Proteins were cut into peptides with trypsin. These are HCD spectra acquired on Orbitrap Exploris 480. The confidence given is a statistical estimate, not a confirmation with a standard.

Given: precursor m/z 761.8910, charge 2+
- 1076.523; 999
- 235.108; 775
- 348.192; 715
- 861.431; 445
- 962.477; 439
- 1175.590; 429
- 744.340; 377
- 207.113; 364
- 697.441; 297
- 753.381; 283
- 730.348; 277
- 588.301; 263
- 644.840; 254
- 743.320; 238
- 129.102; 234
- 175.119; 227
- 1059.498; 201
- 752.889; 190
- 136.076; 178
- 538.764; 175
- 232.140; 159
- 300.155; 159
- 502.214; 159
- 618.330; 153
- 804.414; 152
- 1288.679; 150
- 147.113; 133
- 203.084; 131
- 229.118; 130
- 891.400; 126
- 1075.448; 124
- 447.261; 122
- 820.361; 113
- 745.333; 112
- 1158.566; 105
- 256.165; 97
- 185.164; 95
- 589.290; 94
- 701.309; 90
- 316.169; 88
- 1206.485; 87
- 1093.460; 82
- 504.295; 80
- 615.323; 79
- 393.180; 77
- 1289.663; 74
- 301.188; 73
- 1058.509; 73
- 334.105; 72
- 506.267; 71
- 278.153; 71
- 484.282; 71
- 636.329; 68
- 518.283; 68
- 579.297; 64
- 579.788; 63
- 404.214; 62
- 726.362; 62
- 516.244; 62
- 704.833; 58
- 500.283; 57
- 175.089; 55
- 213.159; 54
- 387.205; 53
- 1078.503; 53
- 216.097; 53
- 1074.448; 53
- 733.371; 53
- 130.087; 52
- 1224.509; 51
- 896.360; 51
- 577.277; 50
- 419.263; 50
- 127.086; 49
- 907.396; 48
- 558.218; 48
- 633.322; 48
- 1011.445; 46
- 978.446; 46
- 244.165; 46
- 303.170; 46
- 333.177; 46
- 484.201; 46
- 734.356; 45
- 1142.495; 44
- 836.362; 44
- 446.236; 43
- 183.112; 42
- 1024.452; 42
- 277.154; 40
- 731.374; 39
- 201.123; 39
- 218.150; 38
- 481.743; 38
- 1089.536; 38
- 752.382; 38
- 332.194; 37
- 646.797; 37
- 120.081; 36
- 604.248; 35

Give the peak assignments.
| m/z | ion |
|---|---|
| 136.08 | imm. Y |
| 175.12 | y1 |
| 185.16 | int LV-CO |
| 207.11 | a2 |
| 213.16 | int LV |
| 216.10 | int NT |
| 235.11 | b2 |
| 277.15 | int YL |
| 348.19 | b3 |
| 419.26 | a4 |
| 447.26 | b4 |
| 481.74 | y9++ |
| 504.30 | y5 |
| 538.76 | y10++ |
| 579.30 | y11-H2O++ |
| 579.79 | y11-NH3++ |
| 588.30 | y11++ |
| 618.33 | y6 |
| 636.33 | y12-NH3++ |
| 644.84 | y12++ |
| 752.89 | p-H2O++ |
| 753.38 | p-NH3++ |
| 804.41 | y7 |
| 861.43 | y8 |
| 962.48 | y9 |
| 1058.51 | b10-H2O |
| 1059.50 | b10-NH3 |
| 1076.52 | b10 |
| 1158.57 | y11-NH3 |
| 1175.59 | y11 |
| 1288.68 | y12 |

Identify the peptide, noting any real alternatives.
AYLVNTGWNGSGKR, confident

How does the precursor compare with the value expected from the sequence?
Error -0.9 ppm vs. calculated m/z 761.8917.